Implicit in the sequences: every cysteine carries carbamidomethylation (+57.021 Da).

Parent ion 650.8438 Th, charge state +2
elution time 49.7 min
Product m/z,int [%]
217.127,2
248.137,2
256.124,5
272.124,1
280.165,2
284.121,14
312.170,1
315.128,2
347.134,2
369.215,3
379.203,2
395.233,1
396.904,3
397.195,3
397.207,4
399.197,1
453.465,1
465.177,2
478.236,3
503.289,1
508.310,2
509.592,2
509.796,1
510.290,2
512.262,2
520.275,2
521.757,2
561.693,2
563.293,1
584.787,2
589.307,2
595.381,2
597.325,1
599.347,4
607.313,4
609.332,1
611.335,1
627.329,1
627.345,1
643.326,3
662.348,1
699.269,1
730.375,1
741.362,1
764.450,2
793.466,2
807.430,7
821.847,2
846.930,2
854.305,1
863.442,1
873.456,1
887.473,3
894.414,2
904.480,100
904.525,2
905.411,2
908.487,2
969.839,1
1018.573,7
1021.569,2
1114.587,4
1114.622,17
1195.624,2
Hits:
* DAPLPSLSELMK | very strong
Molecular formula: C57H97N13O19S
Precursor error: -1.1 ppm
Matched intensity: 60%
Cleavages seen: 6 of 11
Source protein: Two-component response regulator (CCNA_03434, A0A0H3CD95)
Residues: 25-36
Organism: Caulobacter vibrioides
Observed mass: 1299.673 Da
Peak annotations: 284.121: b3, 369.215: a4, 379.203: b4-H2O, 397.207: b4, 508.310: internal PLPSL, 520.275: y4, 563.293: b6-H2O, 589.307: y5-H2O, 607.313: y5, 807.430: y7, 904.480: y8, 1114.622: y10

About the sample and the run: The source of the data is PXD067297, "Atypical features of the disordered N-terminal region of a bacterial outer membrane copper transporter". The sample under study is from Caulobacter vibrioides NA1000. Recorded for this sample: strain: NA1000; medium: PYE. Proteins were cut into peptides with trypsin. Instrument used: timsTOF Pro.